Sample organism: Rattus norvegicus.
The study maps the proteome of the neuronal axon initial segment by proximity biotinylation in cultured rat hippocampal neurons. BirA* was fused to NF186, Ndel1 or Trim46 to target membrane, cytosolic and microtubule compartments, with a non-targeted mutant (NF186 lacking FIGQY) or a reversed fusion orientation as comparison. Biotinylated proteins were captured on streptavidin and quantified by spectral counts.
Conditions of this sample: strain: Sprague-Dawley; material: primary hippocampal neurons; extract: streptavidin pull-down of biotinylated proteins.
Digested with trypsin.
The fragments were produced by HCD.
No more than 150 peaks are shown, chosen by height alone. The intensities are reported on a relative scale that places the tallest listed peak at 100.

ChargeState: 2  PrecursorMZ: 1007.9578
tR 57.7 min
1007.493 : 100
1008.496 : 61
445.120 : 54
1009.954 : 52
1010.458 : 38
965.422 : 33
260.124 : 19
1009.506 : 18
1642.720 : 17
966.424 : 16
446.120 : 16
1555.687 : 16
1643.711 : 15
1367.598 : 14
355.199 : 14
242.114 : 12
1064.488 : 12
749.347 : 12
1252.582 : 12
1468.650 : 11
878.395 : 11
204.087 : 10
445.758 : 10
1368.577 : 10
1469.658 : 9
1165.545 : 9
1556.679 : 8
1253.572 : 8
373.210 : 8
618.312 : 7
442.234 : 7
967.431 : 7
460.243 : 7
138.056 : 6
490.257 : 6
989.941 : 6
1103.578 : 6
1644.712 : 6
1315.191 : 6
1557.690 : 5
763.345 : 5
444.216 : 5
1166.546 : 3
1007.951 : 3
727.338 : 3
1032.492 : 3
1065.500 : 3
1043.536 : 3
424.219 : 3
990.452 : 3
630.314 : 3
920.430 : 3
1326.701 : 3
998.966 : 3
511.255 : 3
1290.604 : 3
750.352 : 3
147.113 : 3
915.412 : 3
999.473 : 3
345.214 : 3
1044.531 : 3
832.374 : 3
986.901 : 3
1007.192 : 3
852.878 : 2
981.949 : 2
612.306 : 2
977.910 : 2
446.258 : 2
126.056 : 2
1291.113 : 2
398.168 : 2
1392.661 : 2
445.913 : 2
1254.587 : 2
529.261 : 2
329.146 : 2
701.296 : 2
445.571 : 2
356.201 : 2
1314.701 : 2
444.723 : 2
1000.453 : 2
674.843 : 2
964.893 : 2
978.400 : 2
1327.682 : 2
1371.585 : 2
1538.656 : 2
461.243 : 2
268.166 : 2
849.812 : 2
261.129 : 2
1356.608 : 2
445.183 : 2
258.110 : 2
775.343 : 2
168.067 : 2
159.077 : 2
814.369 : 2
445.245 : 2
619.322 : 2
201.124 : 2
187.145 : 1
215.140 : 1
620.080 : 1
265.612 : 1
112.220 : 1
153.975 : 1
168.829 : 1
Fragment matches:
- y(1) +K, 147.113
- y(4) +DEV, 490.257
- y(5) +Q, 618.312
- y(6) +M, 749.347
- y(7) +E, 878.395
- y(8) +S, 965.422
- y(9) +V, 1064.488
- y(10) +T, 1165.545
- y(11) +S, 1252.582
- y(12) +D, 1367.598
- y(13) +T, 1468.650
- y(14) +S, 1555.687
- y(15) +S, 1642.720
- b(2) +SA, 159.077
- b(3) +T, 260.124
- b(4) +L, 373.210
- b(5) +S, 460.243
- b(8) +STD, 763.345
- y(14)-NH3, 1538.656
- b(3)-H2O, 242.114
- b(4)-H2O, 355.199
- b(5)-H2O, 442.234
- b(6)-H2O, 529.261
- b(7)-H2O, 630.314
- b(9)-H2O, 832.374
- b(11)-H2O, 1032.492
- a(4), 345.214
- parent-H2O 2+, 998.966
- int. TL-CO, 187.145
- int. LS, 201.124
- int. TL, 215.140
- b(3) iso1, 261.129
- b(4)-H2O iso1, 356.201
- b(5) iso1, 461.243
- y(6) iso1, 750.352
- y(8) iso1, 966.424
- y(8) iso2, 967.431
- parent-H2O 2+ iso1, 999.473
- y(9) iso1, 1065.500
- y(10) iso1, 1166.546
- y(13) iso1, 1469.658
- y(14) iso1, 1556.679
- y(14) iso2, 1557.690
- y(15) iso1, 1643.711
- y(15) iso2, 1644.712
Likeliest peptide: SATLSSTDSTVSEMQDEVK (prob. 99%)
Elemental formula: C80H135N21O37S
Calculated mass: 2013.9048 Da
Error: -1.9 ppm
Matched intensity: 40%
Bond coverage: 15 of 18
Protein match: A-kinase anchor protein 12 (Akap12, Q5QD51)
Species: Rattus norvegicus
Measured neutral mass: 2013.901 Da
Stretches of unproven order: S1-A2, D16-V18